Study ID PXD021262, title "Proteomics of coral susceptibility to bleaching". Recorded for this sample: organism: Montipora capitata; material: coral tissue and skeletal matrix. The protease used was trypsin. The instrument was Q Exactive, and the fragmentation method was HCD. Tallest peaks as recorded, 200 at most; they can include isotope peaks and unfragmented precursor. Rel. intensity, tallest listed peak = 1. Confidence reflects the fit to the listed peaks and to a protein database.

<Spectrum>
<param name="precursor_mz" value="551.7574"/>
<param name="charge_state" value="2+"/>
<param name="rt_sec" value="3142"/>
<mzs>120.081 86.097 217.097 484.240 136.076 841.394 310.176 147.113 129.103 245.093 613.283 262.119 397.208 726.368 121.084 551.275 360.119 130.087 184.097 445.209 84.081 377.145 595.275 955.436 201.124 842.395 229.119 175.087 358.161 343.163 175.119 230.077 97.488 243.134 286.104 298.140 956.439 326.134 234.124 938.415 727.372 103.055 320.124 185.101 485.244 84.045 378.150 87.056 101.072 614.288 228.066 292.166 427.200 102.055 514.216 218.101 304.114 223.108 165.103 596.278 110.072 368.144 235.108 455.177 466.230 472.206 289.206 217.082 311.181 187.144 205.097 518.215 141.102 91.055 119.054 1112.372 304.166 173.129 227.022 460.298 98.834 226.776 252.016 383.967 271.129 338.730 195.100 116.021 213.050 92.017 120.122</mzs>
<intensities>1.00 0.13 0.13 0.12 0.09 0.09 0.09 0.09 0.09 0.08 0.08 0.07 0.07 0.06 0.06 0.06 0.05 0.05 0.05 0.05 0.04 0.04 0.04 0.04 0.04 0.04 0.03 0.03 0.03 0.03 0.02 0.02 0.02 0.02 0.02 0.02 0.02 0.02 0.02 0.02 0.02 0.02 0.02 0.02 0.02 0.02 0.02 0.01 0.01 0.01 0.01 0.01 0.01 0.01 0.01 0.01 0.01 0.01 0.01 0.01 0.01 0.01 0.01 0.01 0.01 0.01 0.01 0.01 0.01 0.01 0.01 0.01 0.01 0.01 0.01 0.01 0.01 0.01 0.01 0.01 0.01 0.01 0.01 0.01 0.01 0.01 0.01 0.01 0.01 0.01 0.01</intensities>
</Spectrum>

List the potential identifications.
FNDLESSYK
Probability correct: 99%
Alternatives: none

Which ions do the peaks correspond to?
84.045 -> immonium E-H2O, 84.081 -> immonium K-NH3, 86.097 -> immonium L/I, 87.056 -> immonium N, 102.055 -> immonium E, 120.081 -> immonium F, 121.084 -> immonium F isotope, 129.103 -> y1-H2O, 130.087 -> y1-NH3, 136.076 -> immonium Y, 147.113 -> y1, 201.124 -> int. DL-CO, 217.082 -> int. ES, 229.119 -> int. DL, 230.077 -> int. ND, 234.124 -> a2, 243.134 -> int. LE, 245.093 -> b2-NH3, 262.119 -> b2, 286.104 -> int. ESS-H2O, 292.166 -> y2-H2O, 298.140 -> y5-H2O^2, 304.114 -> int. ESS, 310.176 -> y2, 311.181 -> y2 isotope, 343.163 -> int. NDL, 358.161 -> int. DLE, 360.119 -> b3-NH3, 377.145 -> b3, 378.150 -> b3 isotope, 397.208 -> y3, 466.230 -> y4-H2O, 472.206 -> int. NDLE, 484.240 -> y4, 485.244 -> y4 isotope, 595.275 -> y5-H2O, 596.278 -> y5-H2O isotope, 613.283 -> y5, 614.288 -> y5 isotope, 726.368 -> y6, 727.372 -> y6 isotope, 841.394 -> y7, 842.395 -> y7 isotope, 938.415 -> y8-NH3, 955.436 -> y8, 956.439 -> y8 isotope